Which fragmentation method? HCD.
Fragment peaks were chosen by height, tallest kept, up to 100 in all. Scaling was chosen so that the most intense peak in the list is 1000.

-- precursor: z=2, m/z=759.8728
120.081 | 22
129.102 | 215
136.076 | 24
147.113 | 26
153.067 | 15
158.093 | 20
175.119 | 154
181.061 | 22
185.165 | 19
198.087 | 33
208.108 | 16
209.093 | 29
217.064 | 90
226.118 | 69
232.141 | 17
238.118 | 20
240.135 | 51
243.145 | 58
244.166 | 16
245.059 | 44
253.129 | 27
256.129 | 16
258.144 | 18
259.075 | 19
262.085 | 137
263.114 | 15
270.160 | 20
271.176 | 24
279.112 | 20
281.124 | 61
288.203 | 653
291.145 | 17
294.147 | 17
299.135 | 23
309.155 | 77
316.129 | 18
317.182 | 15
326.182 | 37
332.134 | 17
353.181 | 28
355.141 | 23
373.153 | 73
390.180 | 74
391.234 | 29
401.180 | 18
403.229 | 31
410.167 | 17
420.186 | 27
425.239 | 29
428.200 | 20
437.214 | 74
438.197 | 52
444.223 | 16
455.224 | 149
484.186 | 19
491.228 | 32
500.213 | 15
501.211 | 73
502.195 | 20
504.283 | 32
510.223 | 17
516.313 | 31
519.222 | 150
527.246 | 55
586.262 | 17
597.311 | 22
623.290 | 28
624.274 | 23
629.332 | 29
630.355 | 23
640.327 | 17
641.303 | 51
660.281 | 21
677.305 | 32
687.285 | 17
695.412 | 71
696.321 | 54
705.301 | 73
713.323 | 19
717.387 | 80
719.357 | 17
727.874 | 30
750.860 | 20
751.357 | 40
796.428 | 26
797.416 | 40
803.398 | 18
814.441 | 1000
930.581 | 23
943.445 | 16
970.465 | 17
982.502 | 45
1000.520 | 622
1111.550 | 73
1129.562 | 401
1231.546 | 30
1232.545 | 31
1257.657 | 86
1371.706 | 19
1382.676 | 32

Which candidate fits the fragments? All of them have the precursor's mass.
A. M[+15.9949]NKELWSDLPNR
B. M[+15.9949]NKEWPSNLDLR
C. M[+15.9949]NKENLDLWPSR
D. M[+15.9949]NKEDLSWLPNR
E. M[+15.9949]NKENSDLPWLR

B, namely M[+15.9949]NKEWPSNLDLR.

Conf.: firm, 99%
What each peak is: 158.093 y1-NH3, 175.119 y1, 198.087 b2-CH4SO, 240.135 int KE-H2O, 243.145 int NK, 245.059 b2-NH3, 258.144 int KE, 262.085 b2, 271.176 y2-NH3, 281.124 int PSN-H2O, 288.203 y2, 299.135 int PSN, 316.129 int EW, 326.182 b3-CH4SO, 373.153 b3-NH3, 390.180 b3, 403.229 y3, 444.223 int KEW, 455.224 b4-CH4SO, 491.228 a4, 500.213 int EWPS, 501.211 b4-H2O, 502.195 b4-NH3, 516.313 y4, 519.222 b4, 527.246 int PSNLD, 629.332 y10++, 630.355 y5, 640.327 int PSNLDL, 641.303 b5-CH4SO, 677.305 a5, 687.285 b5-H2O, 705.301 b5, 717.387 y6, 727.874 precursor-CH4SO++, 750.860 precursor-H2O++, 751.357 precursor-NH3++, 796.428 y7-H2O, 797.416 y7-NH3, 814.441 y7, 982.502 y8-H2O, 1000.520 y8, 1111.550 y9-H2O, 1129.562 y9, 1231.546 b10, 1232.545 b10 M+1, 1257.657 y10, 1371.706 y11